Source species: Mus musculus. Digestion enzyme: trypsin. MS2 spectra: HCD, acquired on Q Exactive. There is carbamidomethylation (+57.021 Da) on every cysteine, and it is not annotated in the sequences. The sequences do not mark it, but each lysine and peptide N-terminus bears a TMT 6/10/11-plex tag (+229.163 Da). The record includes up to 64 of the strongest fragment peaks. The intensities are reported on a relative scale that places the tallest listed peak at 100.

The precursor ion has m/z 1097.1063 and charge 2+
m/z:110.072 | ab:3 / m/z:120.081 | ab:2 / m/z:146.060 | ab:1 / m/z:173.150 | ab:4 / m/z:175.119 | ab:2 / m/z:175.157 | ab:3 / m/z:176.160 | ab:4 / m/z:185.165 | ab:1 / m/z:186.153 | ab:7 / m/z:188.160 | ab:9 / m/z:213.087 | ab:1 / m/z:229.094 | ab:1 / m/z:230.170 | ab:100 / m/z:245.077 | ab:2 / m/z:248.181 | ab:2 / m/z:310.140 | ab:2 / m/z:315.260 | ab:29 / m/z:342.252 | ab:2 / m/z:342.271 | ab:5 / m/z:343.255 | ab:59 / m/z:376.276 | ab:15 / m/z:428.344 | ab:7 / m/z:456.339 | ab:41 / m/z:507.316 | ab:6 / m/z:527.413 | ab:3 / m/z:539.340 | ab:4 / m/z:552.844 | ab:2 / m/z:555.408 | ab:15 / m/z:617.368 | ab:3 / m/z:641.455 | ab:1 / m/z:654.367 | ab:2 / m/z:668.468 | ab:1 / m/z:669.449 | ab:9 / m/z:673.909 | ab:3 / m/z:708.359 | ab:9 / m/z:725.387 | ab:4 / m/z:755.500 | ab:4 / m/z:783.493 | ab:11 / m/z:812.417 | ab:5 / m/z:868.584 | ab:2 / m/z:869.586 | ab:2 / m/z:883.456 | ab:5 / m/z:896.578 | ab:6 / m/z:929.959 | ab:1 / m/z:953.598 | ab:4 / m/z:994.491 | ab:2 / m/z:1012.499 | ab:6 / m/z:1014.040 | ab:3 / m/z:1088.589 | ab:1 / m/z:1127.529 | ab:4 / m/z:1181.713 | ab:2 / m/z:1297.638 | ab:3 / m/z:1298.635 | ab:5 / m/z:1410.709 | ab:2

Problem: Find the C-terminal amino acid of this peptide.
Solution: Lysine, symbol K.

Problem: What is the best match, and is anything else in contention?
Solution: IIVNNLGIDEASW[Dioxidation]MK - 0.90

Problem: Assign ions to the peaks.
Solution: 376.276: y1; 507.316: y2; 725.387: y3; 812.417: y4; 883.456: y5; 1012.499: y6; 1127.529: y7; 1297.638: y9; 1410.709: y10; 343.255: b1; 456.339: b2; 555.408: b3; 669.449: b4; 783.493: b5; 896.578: b6; 953.598: b7; 1181.713: b9; 708.359: y3-NH3; 994.491: y6-H2O; 315.260: a1; 428.344: a2; 527.413: a3; 641.455: a4; 755.500: a5; 868.584: a6; 1088.589: prec-NH3 2+; 229.094: NN internal; 245.077: DE internal; 230.170: tag ion; 869.586: a6 isotope